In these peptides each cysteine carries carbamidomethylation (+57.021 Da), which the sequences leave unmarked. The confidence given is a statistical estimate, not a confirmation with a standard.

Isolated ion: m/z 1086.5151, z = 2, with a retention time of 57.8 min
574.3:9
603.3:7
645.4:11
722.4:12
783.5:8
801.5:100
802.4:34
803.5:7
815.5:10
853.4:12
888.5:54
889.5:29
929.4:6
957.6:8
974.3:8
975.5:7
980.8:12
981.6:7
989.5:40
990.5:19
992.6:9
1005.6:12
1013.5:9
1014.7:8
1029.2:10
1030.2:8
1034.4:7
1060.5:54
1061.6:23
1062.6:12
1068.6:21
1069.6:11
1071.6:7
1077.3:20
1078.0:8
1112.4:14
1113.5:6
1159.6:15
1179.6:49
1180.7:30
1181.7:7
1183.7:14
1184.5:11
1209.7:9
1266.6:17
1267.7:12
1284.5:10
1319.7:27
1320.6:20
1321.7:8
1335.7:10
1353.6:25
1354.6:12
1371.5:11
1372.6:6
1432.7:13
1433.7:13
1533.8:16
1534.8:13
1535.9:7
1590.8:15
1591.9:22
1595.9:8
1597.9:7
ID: VADSGFYLCVATSPTGTAQAR
Reliability: fairly high, 90%
Could also be: none in contention
Mods: only the fixed ones | Chemical formula: C93H146N26O32S | Intensity explained: 61% | Backbone bonds with an ion: 9 of 20 | Protein: Heparan sulfate proteoglycan 2 (Hspg2, F1LTJ5) | Taxon: Rattus norvegicus | Precursor neutral mass: 2171.016 Da | Residues the ladder does not order: V1-F6, P14-T15, G16-R21
Assignments: {"y6": 603.3, "b7-H2O": 722.4, "y8-H2O": 783.5, "y8": 801.5, "y8 iso1": 802.4, "b8": 853.4, "y9": 888.5, "y9 iso1": 889.5, "y10": 989.5, "y10 iso1": 990.5, "b9": 1013.5, "y11": 1060.5, "y11 iso1": 1061.6, "b10": 1112.4, "b10 iso1": 1113.5, "y12": 1159.6, "b11": 1183.7, "b11 iso1": 1184.5, "b12-H2O": 1266.6, "b12-H2O iso1": 1267.7, "b12": 1284.5, "y13": 1319.7, "y13 iso1": 1320.6, "b13-H2O": 1353.6, "b13-H2O iso1": 1354.6, "b13": 1371.5, "b13 iso1": 1372.6, "y14": 1432.7, "y14 iso1": 1433.7, "y15": 1595.9}

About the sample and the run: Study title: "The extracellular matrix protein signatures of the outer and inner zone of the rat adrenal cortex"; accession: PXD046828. The sample was sourced from Rattus norvegicus. Decellularized ECM pellets solubilized in sodium deoxycholate, reduced, alkylated, trypsin digested, C18 desalted; EASY-nLC Reprosil C18-AQ 80 min gradient, LTQ-Orbitrap Velos positive DDA, CID top 21, label-free LFQ. Sample details: strain: Sprague-Dawley; extract: decellularized extracellular matrix; sex: female. Proteolysis: trypsin. The measurements used LTQ Orbitrap Velos as the mass spectrometer and CID for fragmentation. Fragment masses are of low resolution, good to about 0.5 m/z.